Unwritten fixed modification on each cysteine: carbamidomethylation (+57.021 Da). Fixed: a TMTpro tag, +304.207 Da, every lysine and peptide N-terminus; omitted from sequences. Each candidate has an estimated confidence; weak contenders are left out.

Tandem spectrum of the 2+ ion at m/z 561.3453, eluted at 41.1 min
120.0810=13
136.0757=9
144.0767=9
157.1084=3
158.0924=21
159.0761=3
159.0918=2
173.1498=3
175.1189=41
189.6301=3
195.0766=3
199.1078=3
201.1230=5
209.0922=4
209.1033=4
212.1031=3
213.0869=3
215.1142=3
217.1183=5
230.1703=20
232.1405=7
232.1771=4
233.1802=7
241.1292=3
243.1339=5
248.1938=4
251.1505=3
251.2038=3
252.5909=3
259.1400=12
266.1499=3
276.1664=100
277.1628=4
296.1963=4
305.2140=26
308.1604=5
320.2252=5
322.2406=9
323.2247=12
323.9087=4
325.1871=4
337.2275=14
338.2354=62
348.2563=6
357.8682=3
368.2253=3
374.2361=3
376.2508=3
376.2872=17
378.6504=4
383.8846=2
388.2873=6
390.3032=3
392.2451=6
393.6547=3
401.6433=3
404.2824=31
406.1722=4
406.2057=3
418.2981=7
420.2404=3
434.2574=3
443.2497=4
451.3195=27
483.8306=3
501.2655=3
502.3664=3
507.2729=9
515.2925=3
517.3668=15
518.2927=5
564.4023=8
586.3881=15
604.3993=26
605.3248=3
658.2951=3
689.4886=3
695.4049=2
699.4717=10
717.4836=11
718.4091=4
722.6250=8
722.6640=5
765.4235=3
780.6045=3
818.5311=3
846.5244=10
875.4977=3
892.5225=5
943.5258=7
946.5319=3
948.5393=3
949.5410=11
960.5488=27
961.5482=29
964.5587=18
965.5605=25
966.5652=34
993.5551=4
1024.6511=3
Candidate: VLSLETR (about even, 50%) or VLSIETR (about even, 50%)
Mass alone cannot separate the I and L versions.
Peak labels (best match):
ion	m/z
y1-18	157.11
y1-17	158.09
y1	175.12
y2-17	259.14
y2	276.17
cleaved tag	305.21
a1	376.29
b1	404.28
internal-LSLE	443.25
y4-17	501.27
b2	517.37
y4	518.29
b3-18	586.39
b3	604.40
y5	605.32
a4	689.49
b4-18	699.47
b4	717.48
y6	718.41
a5	818.53
b5	846.52

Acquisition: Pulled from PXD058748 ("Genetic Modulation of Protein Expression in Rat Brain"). The sample was prepared from Rattus norvegicus. Experimental condition: material: whole brain. The proteins underwent trypsin digestion. Acquired on Orbitrap Fusion with HCD.